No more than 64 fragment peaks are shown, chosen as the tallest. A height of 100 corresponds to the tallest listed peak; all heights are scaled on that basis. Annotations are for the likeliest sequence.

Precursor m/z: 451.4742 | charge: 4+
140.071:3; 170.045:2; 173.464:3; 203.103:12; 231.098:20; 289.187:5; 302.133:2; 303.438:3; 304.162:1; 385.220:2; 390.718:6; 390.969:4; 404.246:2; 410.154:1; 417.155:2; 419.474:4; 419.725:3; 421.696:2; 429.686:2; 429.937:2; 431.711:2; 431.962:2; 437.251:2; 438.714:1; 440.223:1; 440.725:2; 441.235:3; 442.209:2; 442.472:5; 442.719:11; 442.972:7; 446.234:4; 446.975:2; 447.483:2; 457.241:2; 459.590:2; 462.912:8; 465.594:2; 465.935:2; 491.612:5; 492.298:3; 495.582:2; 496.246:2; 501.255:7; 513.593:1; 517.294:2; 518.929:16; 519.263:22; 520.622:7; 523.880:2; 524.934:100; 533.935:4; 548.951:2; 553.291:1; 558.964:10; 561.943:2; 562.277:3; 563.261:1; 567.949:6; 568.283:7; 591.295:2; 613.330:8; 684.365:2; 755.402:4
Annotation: 437.251 is y3+; 462.912 is y12+++; 501.255 is y13+++; 524.934 is y14+++; 567.949 is y15+++; 231.098 is b2+; 302.133 is b3+; 203.103 is a2+; 446.975 is parent-H2O++++; 568.283 is y15+++ isotope
Peptide call: TEADGRVVEGNHTVYR, 0.90
Formula: C75H119N25O27 | Monoisotopic mass: 1801.8707 Da | Backbone bonds with an ion: 5 of 15 | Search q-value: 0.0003

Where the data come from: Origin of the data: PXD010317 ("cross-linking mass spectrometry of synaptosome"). Sample: Mus musculus. The proteins were cleaved with trypsin. For these measurements the instrument was LTQ Orbitrap Elite and fragmentation was done by CID.